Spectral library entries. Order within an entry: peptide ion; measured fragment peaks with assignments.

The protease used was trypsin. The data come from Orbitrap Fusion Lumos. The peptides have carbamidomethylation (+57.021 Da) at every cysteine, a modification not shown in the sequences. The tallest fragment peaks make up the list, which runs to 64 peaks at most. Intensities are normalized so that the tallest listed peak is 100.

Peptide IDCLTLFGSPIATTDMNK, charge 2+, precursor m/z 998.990
183.149 = 15 (internal-PI-CO); 187.144 = 7 (internal-LT-CO); 197.128 = 7 (internal-LT-H2O)
201.123 = 8 (a2); 211.144 = 11 (internal-PI); 215.138 = 13 (internal-LT)
226.118 = 7; 229.118 = 17 (b2); 244.129 = 8 (y2-NH3)
246.127 = 21 (internal-CL-CO); 261.156 = 22 (y2); 274.121 = 18 (internal-CL)
276.065 = 32 (internal-DC); 282.181 = 17 (internal-PIA); 284.124 = 8
298.139 = 51; 310.212 = 8; 312.155 = 7
318.129 = 7 (internal-TTD); 357.159 = 34; 361.154 = 10 (a3)
365.217 = 10; 369.212 = 9 (internal-SPIA); 371.143 = 7 (b3-H2O)
375.169 = 23 (y3-NH3); 381.176 = 11; 383.230 = 7 (internal-PIAT)
389.150 = 69 (b3); 392.195 = 17 (y3); 407.165 = 13
411.221 = 9; 457.214 = 7; 470.246 = 8
472.186 = 71; 490.195 = 24 (y4-NH3); 494.261 = 13
507.222 = 25 (y4); 581.294 = 7; 585.271 = 35 (b5-H2O)
599.302 = 23 (internal-PIATTD); 603.281 = 16 (b5); 608.270 = 39 (y5)
653.334 = 7; 666.341 = 11; 698.351 = 7 (b6-H2O)
709.316 = 60 (y6); 725.346 = 6; 737.384 = 8
762.342 = 13 (y7-H2O); 780.350 = 76 (y7); 785.287 = 10
851.456 = 10; 947.512 = 14; 972.481 = 11 (y9-H2O)
973.461 = 8 (y9-NH3); 990.486 = 100 (y9); 1077.517 = 24 (y10)
1116.518 = 20 (y11-H2O); 1134.542 = 85 (y11); 1202.632 = 34
1266.544 = 8; 1281.605 = 69 (y12); 1394.683 = 28 (y13)
1495.730 = 24 (y14)
Posterior probability: 0.99

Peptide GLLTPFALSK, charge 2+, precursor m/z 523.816
102.055 = 2; 110.072 = 5; 120.081 = 16 (F immonium)
129.103 = 7 (y1-H2O); 136.076 = 3; 147.113 = 5 (y1)
171.113 = 7 (b2); 173.129 = 2; 175.119 = 8
187.145 = 5; 197.128 = 2; 201.124 = 3
215.140 = 7; 217.135 = 2; 233.166 = 7
234.145 = 2 (y2); 260.198 = 2; 261.160 = 2
268.167 = 3; 276.168 = 15; 284.199 = 4 (b3)
285.229 = 13; 309.156 = 4; 316.168 = 8 (internal-PFA)
329.184 = 4; 334.196 = 3; 347.231 = 2 (y3)
399.272 = 2; 408.194 = 3; 418.267 = 4 (y4)
423.261 = 2; 442.268 = 4; 471.266 = 2
477.344 = 2; 478.225 = 3; 489.252 = 5
493.274 = 2; 501.283 = 5; 501.778 = 7
513.306 = 3; 565.260 = 15; 569.248 = 5
587.320 = 2; 626.387 = 2; 662.389 = 36 (y6)
667.385 = 6; 678.345 = 13; 682.334 = 6
733.387 = 5; 738.420 = 3; 763.439 = 17 (y7)
767.410 = 2; 786.468 = 3; 843.475 = 3
848.451 = 4; 857.495 = 6; 858.518 = 2 (y8-H2O)
876.519 = 9 (y8); 900.449 = 2; 942.505 = 5
945.507 = 3; 1023.610 = 16; 1027.596 = 4
1045.591 = 100
Posterior probability: 0.99

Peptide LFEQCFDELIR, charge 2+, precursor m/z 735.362
129.066 = 5; 133.043 = 5 (C(cam) immonium); 147.076 = 3
175.119 = 21 (y1); 199.180 = 10 (internal-LI-CO); 212.103 = 4
227.175 = 5 (internal-LI); 233.165 = 78 (a2); 240.098 = 9 (internal-EQ-H2O)
245.077 = 3 (internal-DE); 249.124 = 9 (internal-FE-CO); 258.109 = 5 (internal-EQ)
261.160 = 40 (b2); 271.177 = 3 (y2-NH3); 272.070 = 4
277.119 = 9 (internal-FE); 280.112 = 3; 281.125 = 3
288.203 = 9 (y2); 319.198 = 3; 358.161 = 2 (internal-DEL)
374.244 = 4; 383.103 = 4; 390.203 = 5 (b3)
392.145 = 4 (internal-FDE); 400.129 = 7; 401.288 = 15 (y3)
405.177 = 4 (internal-FEQ); 423.134 = 5 (internal-CFD); 505.231 = 2 (internal-FDEL)
512.320 = 4 (y4-H2O); 530.331 = 39 (y4); 531.278 = 13
531.756 = 9 (y8-H2O 2+); 532.270 = 6; 534.167 = 3
552.176 = 5 (internal-CFDE); 645.202 = 3; 645.358 = 34 (y5)
662.225 = 3; 663.211 = 4; 665.260 = 3
691.308 = 8; 792.426 = 50 (y6); 831.477 = 42
837.272 = 3; 877.383 = 5; 935.433 = 6 (y7-NH3)
944.552 = 5; 952.454 = 97 (y7); 964.419 = 11
1031.591 = 6; 1062.508 = 11 (y8-H2O); 1063.489 = 39 (y8-NH3)
1080.514 = 60 (y8); 1095.464 = 8; 1128.640 = 32
1174.519 = 15; 1191.553 = 18 (y9-H2O); 1192.538 = 9 (y9-NH3)
1208.546 = 3; 1209.556 = 100 (y9); 1242.693 = 10
1356.627 = 18 (y10)
Posterior probability: 0.99

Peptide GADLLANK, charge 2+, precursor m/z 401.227
87.055 = 6 (N immonium); 101.071 = 100 (a2); 110.071 = 8
120.081 = 5; 129.066 = 83 (b2); 129.102 = 68 (y1-H2O)
130.086 = 20 (y1-NH3); 136.076 = 18; 141.066 = 7
143.118 = 56; 147.113 = 46 (y1); 157.134 = 6 (internal-LA-CO)
158.093 = 10 (internal-AN-CO); 159.113 = 6; 172.109 = 7
173.129 = 7; 175.119 = 43; 183.113 = 6
185.129 = 12 (internal-LA); 186.088 = 10 (internal-AN); 187.071 = 11 (internal-AD)
197.129 = 13; 199.181 = 16 (internal-LL-CO); 200.140 = 5
201.124 = 51 (internal-DL-CO); 209.092 = 8; 218.150 = 5
221.129 = 5; 226.119 = 34; 227.176 = 15 (internal-LL)
229.119 = 49 (internal-DL); 244.093 = 63 (b3); 244.129 = 27 (y2-NH3)
261.156 = 81 (y2); 271.177 = 7; 272.171 = 5
297.156 = 13; 299.172 = 9 (internal-LAN); 300.157 = 9 (internal-ADL)
312.157 = 8; 315.167 = 15 (y3-NH3); 329.159 = 26
332.194 = 76 (y3); 333.182 = 19; 339.169 = 5 (b4-H2O)
341.218 = 8; 342.202 = 34 (internal-DLL); 357.178 = 6 (b4)
367.234 = 5; 413.242 = 11 (internal-ADLL); 418.996 = 33
428.229 = 16; 445.278 = 82 (y4); 446.272 = 10
454.197 = 6; 485.283 = 10; 517.301 = 6
558.361 = 33 (y5); 561.297 = 11; 614.313 = 9
631.343 = 15; 632.328 = 13; 656.366 = 7 (y6-NH3)
673.391 = 41 (y6)
Posterior probability: 0.99

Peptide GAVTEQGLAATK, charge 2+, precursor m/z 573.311
129.066 = 1 (b2); 129.102 = 22 (y1-H2O); 130.086 = 2 (y1-NH3)
147.113 = 3 (y1); 157.097 = 4; 171.113 = 1
173.129 = 1; 175.119 = 3; 183.113 = 3
183.149 = 16; 185.092 = 5; 199.107 = 2
201.124 = 3; 203.103 = 2; 211.144 = 7
216.134 = 6; 219.080 = 2; 227.176 = 2
228.135 = 3 (b3); 231.098 = 2; 234.146 = 2
244.166 = 2; 248.161 = 3 (y2); 254.150 = 1
258.091 = 2; 272.172 = 4; 298.177 = 5
311.173 = 1 (b4-H2O); 319.198 = 3 (y3); 329.183 = 2 (b4)
345.225 = 1; 347.230 = 3; 367.235 = 3
390.236 = 4 (y4); 395.240 = 3; 397.245 = 1
404.197 = 14; 409.239 = 3; 417.254 = 1
449.250 = 1; 465.779 = 1; 522.315 = 3
560.338 = 8 (y6); 562.265 = 3; 623.365 = 2
625.369 = 2; 671.367 = 5 (y7-NH3); 677.294 = 3
688.398 = 8 (y7); 703.391 = 3; 720.416 = 100
730.323 = 2; 748.330 = 11; 799.427 = 3 (y8-H2O)
817.442 = 9 (y8); 829.396 = 2; 833.500 = 3
847.399 = 11; 900.480 = 3 (y9-H2O); 913.522 = 2
918.489 = 20 (y9); 930.551 = 61; 960.484 = 4
1017.550 = 2 (y10)
Posterior probability: 0.99

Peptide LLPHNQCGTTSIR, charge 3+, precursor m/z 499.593
129.102 = 7; 136.076 = 9; 143.082 = 7
166.061 = 12; 175.119 = 20 (y1); 191.085 = 5
199.181 = 49 (a2); 201.124 = 8 (internal-SI); 207.124 = 7 (internal-PH-CO)
219.080 = 9; 226.119 = 5; 227.176 = 10 (b2)
235.119 = 39 (internal-PH); 252.109 = 5 (internal-HN); 262.151 = 19
288.204 = 6 (y2); 290.118 = 17; 318.149 = 4
349.163 = 6 (internal-PHN); 361.155 = 8; 375.236 = 8 (y3)
391.195 = 8; 476.283 = 12 (y4); 477.221 = 6 (internal-PHNQ)
481.259 = 4; 482.245 = 8; 491.242 = 4
521.233 = 5; 538.263 = 62; 571.309 = 7
577.331 = 7 (y5); 578.272 = 4 (y10-H2O 2+); 634.353 = 27 (y6)
637.331 = 51; 668.360 = 10; 708.368 = 87
718.355 = 6; 719.308 = 4; 746.396 = 6
765.389 = 9; 768.470 = 6; 783.291 = 4
791.405 = 42; 794.384 = 24 (y7); 845.328 = 4
855.403 = 17; 859.477 = 5; 862.445 = 6
905.418 = 5 (y8-NH3); 922.442 = 29 (y8); 933.480 = 19
1018.473 = 6 (y9-H2O); 1019.461 = 19 (y9-NH3); 1036.486 = 100 (y9)
1038.482 = 4; 1047.455 = 8; 1156.523 = 17 (y10-NH3)
1166.507 = 8; 1173.543 = 88 (y10); 1183.529 = 41
1184.517 = 5; 1235.563 = 6; 1252.578 = 17 (y11-H2O)
1270.598 = 67 (y11)
Posterior probability: 0.99